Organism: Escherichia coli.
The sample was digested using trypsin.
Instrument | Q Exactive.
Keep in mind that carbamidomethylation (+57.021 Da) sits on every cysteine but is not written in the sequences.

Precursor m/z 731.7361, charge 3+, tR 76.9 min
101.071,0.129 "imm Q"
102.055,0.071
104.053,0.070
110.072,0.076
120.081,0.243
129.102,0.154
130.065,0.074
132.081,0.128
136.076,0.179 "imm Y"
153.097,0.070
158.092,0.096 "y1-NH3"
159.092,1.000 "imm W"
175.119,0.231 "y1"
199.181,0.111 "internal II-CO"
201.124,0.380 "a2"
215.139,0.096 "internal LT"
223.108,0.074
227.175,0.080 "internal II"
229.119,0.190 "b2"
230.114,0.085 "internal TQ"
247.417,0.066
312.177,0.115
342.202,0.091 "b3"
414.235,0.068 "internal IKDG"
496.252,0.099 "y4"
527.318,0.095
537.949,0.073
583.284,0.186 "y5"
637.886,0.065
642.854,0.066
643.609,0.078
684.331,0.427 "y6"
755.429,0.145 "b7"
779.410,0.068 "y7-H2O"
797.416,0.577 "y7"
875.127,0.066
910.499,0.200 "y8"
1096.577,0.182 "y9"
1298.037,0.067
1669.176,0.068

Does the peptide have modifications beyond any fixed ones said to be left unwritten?
Negative.

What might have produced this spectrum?
DIIKDGILTQWLLTSYSAR (high, 99%)

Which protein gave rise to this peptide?
Metalloprotease PmbA (pmbA, P0AFK1), residues 317 to 335.

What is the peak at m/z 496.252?
The peak at m/z 496.252 is assigned to y4, which represents the last 4 residues (YSAR), charge 1+.

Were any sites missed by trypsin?
The missed-cleavage count is 1, with no cut after K4.

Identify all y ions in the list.
y1, y4, y5, y6, y7, y8 and y9.